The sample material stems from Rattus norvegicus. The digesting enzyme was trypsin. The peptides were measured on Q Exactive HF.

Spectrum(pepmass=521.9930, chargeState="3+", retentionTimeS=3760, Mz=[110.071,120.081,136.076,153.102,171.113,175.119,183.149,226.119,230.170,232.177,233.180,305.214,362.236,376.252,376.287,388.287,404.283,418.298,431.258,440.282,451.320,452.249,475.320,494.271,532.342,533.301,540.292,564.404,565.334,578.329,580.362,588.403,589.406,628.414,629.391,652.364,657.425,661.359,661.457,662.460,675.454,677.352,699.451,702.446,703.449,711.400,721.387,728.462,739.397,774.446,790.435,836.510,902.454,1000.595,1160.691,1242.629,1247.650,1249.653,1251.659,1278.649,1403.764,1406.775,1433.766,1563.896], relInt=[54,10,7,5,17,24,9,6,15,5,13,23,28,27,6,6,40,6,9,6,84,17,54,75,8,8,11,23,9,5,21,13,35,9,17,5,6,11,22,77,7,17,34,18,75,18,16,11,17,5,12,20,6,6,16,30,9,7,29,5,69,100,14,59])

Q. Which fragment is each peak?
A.
110.071 → imm H
404.283 → b1
699.451 → y6
175.119 → y1
305.214 → cleaved tag
836.510 → y7
629.391 → b3
1160.691 → y10
728.462 → b4
628.414 → y5
376.287 → a1

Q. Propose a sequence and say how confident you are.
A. (tmtpro)-VPQVHALNILR, 99%

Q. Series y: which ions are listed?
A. y1, y5, y6, y7 and y10.

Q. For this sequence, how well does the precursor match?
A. -0.6 ppm, based on a calculated m/z of 521.9933.